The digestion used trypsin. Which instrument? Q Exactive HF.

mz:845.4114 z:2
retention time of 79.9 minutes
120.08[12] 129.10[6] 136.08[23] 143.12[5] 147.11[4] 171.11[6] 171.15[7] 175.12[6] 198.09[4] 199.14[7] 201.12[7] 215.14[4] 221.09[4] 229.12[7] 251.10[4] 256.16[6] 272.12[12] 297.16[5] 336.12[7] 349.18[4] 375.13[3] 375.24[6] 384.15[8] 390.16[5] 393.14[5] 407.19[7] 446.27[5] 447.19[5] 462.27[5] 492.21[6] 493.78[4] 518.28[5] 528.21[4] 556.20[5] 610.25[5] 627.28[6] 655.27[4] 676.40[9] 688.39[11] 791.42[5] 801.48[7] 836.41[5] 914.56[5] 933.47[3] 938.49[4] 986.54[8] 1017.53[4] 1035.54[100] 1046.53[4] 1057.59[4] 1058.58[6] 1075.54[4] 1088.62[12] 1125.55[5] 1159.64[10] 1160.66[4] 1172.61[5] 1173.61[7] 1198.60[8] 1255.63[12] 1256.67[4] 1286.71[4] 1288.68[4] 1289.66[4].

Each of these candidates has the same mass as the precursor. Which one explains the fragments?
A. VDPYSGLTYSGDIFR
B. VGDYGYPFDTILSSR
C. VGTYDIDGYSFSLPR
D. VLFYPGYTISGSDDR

It is B, VGDYGYPFDTILSSR.

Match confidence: secure, 99%
Annotation: {"1035.54": "y9", "136.08": "immonium Y", "1255.63": "y11", "120.08": "immonium F", "272.12": "b3", "676.40": "y6", "1198.60": "y10", "384.15": "internal YGY", "336.12": "internal GDY", "201.12": "internal LS", "129.10": "a2", "492.21": "b5", "175.12": "y1", "791.42": "y7", "518.28": "y9(2+)", "393.14": "internal GDYG", "462.27": "y4", "836.41": "parent-18(2+)", "938.49": "y8", "655.27": "b6", "349.18": "y3", "215.14": "internal TI", "1017.53": "y9-18", "221.09": "internal YG"}